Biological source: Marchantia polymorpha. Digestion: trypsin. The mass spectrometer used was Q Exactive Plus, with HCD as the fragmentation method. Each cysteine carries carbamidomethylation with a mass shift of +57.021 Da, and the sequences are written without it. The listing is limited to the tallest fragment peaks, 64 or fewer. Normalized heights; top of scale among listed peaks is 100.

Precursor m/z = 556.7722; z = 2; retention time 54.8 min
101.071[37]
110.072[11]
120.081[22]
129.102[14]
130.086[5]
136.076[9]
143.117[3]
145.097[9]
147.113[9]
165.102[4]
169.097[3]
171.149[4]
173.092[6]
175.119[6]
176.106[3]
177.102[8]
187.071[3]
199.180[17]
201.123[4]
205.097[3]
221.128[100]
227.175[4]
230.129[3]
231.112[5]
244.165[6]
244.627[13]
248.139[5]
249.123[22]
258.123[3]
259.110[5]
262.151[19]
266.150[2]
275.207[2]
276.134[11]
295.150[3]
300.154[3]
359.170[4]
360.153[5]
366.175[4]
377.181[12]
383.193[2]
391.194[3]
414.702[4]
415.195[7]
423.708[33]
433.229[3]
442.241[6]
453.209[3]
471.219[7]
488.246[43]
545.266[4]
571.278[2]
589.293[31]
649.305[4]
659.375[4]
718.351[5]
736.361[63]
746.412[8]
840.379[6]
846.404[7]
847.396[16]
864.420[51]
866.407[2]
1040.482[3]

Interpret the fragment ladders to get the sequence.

A neutral mass of 1111.530 Da follows from the precursor at m/z 556.7722 with charge 2+.

The y series is read from the C-terminus and starts from water plus a proton (19.018):
y1 175.119: +156.101 = R
y2 262.151: +87.032 = S
y3 391.194: +129.043 = E
y4 488.246: +97.052 = P
y5 589.293: +101.047 = T
y6 736.361: +147.068 = F
y7 864.420: +128.059 = Q
End of the y ladder to MH+: 248.12 = possibly F + T (order not shown)

From the N-terminus, the b series, with one proton (1.007) as its origin:
b2 249.123: +248.116 = possibly F + T (order not shown)
b3 377.181: +128.058 = Q

Together the steps give [248.116]QFTPESR, with each open stretch written as its mass.

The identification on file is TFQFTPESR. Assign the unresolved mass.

248.116 Da is TF, whose residues add up to 248.116.
Calculated mass 1111.530 Da; observed 1111.530 Da.

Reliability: 0.99
Matched peaks: y1 175.119, y2 262.151, y3 391.194, y4 488.246, y4++ 244.627, y5 589.293, y5++ 295.150, y6 736.361, y7 864.420, b2 249.123, b3 377.181, y4-NH3 471.219, y5-H2O 571.278, y6-H2O 718.351, y7-H2O 846.404, y7-NH3 847.396, y7-H2O++ 423.708, b2-H2O 231.112, b3-H2O 359.170, b3-NH3 360.153, a2 221.128, int(FQ-CO) 248.139, int(FQ) 276.134, imm Q 101.071, imm F 120.081